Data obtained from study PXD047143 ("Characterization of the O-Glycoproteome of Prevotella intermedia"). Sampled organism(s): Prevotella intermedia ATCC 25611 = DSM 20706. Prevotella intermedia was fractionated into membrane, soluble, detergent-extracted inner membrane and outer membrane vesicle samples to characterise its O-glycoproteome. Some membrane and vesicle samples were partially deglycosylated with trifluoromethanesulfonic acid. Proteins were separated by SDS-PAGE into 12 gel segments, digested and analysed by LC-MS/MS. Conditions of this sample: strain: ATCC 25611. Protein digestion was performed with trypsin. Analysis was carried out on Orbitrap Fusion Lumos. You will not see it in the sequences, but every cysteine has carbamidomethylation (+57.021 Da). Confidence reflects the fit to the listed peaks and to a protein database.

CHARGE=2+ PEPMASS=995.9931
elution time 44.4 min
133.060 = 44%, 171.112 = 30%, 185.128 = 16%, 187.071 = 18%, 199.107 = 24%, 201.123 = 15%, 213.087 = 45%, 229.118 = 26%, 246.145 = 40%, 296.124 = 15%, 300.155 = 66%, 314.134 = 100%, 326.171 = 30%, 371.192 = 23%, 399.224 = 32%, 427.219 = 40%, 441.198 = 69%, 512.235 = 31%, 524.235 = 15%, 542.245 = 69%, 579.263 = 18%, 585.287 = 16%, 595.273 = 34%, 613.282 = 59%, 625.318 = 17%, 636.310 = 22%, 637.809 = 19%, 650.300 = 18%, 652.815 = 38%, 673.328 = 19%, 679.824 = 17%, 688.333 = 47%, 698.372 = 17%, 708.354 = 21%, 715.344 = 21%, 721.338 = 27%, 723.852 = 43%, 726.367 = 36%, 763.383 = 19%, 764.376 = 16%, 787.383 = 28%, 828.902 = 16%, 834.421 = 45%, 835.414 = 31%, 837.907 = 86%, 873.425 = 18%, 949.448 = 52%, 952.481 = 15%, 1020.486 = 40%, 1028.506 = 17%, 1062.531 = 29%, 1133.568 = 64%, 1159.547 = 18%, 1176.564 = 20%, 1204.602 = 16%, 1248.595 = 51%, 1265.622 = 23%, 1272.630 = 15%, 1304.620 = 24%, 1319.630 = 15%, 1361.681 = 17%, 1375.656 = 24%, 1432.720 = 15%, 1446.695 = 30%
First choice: TPDLDAINAQHQAALDALN
Probability: 0.99
Elemental formula: C84H135N25O31 | Calculated mass: 1989.9756 Da | Share of listed intensity explained: 78% | Neutral mass: 1989.972 Da | Residues the ladder does not order: T1-P2, N8-Q10, L15-D16
Matched peaks: y1 = 133.060; y2 = 246.145; y9 = 952.481; y12 = 1265.622; b2 = 199.107; b3 = 314.134; b4 = 427.219; b5 = 542.245; b6 = 613.282; b7 = 726.367; b11 = 1176.564; b12 = 1304.620; b12^2 = 652.815; b13 = 1375.656; b13^2 = 688.333; b14 = 1446.695; b14^2 = 723.852; b16^2 = 837.907; b17^2 = 873.425; y2-NH3 = 229.118; y3-NH3 = 300.155; y10-H2O = 1062.531; y11-H2O = 1133.568; y12-NH3 = 1248.595; y13-NH3 = 1361.681; y14-NH3 = 1432.720; b3-H2O = 296.124; b5-H2O = 524.235; b6-H2O = 595.273; b7-H2O = 708.354; b11-NH3 = 1159.547; b13-NH3^2 = 679.824; b14-NH3^2 = 715.344; b16-H2O^2 = 828.902; a2 = 171.112; a4 = 399.224; a6 = 585.287; a7 = 698.372; internal AI = 185.128; internal DA = 187.071; internal PD = 213.087; internal PDL = 326.171; internal AALD = 371.192; internal PDLD = 441.198; internal PDLDA = 512.235; internal PDLDAI = 625.318